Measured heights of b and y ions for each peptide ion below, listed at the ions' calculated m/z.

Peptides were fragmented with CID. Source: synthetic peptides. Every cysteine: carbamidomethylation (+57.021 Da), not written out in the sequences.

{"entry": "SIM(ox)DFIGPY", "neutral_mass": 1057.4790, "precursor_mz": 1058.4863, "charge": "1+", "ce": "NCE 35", "msms": [[336.155, 200, "y(3)"], [348.159, 200, "b(3)"], [449.239, 400, "y(4)"], [463.186, 1000, "b(4)"], [596.308, 500, "y(5)"], [610.254, 4299, "b(5)"], [711.335, 300, "y(6)"], [723.338, 10000, "b(6)"], [780.360, 6899, "b(7)"], [858.370, 900, "y(7)"], [877.412, 300, "b(8)"]]}

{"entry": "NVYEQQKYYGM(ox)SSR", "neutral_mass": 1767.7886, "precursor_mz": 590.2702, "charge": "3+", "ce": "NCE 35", "msms": [[214.119, 600, "b(2)"], [358.655, 200, "y(6)++"], [377.182, 200, "b(3)"], [445.722, 200, "b(7)++"], [496.218, 300, "y(4)"], [504.234, 200, "y(8)++"], [527.254, 500, "b(8)++"], [553.240, 900, "y(5)"], [568.264, 400, "y(9)++"], [608.785, 400, "b(9)++"], [632.293, 300, "y(10)++"], [637.296, 100, "b(10)++"], [696.814, 1000, "y(11)++"], [716.303, 800, "y(6)"], [762.342, 200, "b(6)"], [778.346, 10000, "y(12)++"], [827.880, 200, "y(13)++"], [879.367, 200, "y(7)"], [890.437, 200, "b(7)"], [1053.500, 200, "b(8)"]]}

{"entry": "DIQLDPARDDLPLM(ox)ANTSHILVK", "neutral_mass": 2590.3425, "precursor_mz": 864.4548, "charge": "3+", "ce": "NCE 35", "msms": [[357.177, 1455, "b(3)"], [359.265, 545, "y(3)"], [456.269, 182, "y(8)++"], [470.261, 364, "b(4)"], [472.349, 364, "y(4)"], [491.788, 364, "y(9)++"], [565.305, 728, "y(10)++"], [570.270, 182, "b(10)++"], [585.288, 728, "b(5)"], [609.408, 545, "y(5)"], [621.847, 182, "y(11)++"], [626.812, 545, "b(11)++"], [670.374, 6001, "y(12)++"], [675.338, 1273, "b(12)++"], [696.440, 1091, "y(6)"], [726.916, 1637, "y(13)++"], [731.880, 364, "b(13)++"], [784.429, 364, "y(14)++"], [797.488, 1273, "y(7)"], [805.398, 728, "b(14)++"], [840.917, 545, "b(15)++"], [841.943, 182, "y(15)++"], [909.479, 182, "b(8)"], [911.531, 2000, "y(8)"], [919.993, 182, "y(16)++"], [948.462, 364, "b(17)++"], [982.568, 2363, "y(9)"], [1004.038, 10000, "y(18)++"], [1024.506, 545, "b(9)"], [1060.507, 909, "b(19)++"], [1061.552, 3635, "y(19)++"], [1117.050, 2000, "b(20)++"], [1118.094, 3635, "y(20)++"], [1129.603, 1637, "y(10)"], [1139.533, 2000, "b(10)"], [1173.592, 3274, "b(21)++"], [1182.123, 1091, "y(21)++"], [1223.126, 4363, "b(22)++"], [1242.688, 545, "y(11)"], [1252.617, 7271, "b(11)"], [1339.740, 1091, "y(12)"], [1462.754, 545, "b(13)"]]}

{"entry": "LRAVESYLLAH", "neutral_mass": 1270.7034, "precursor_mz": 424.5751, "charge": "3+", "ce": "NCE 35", "msms": [[135.600, 400, "b(2)++"], [156.077, 4900, "y(1)"], [170.603, 700, "y(3)++"], [220.653, 600, "b(4)++"], [227.114, 3101, "y(2)"], [270.192, 1300, "b(2)"], [285.174, 1500, "b(5)++"], [308.676, 1200, "y(5)++"], [328.690, 1400, "b(6)++"], [340.198, 5601, "y(3)"], [341.230, 1600, "b(3)"], [352.192, 3201, "y(6)++"], [410.222, 9102, "b(7)++"], [416.714, 10000, "y(7)++"], [440.298, 500, "b(4)"], [453.282, 6699, "y(4)"], [466.764, 6602, "b(8)++"], [501.766, 1000, "y(9)++"], [523.306, 2400, "b(9)++"], [558.824, 1200, "b(10)++"], [569.341, 1899, "b(5)"], [579.817, 1000, "y(10)++"], [616.345, 1100, "y(5)"], [656.373, 900, "b(6)"], [703.377, 1100, "y(6)"], [819.436, 900, "b(7)"], [832.420, 100, "y(7)"]]}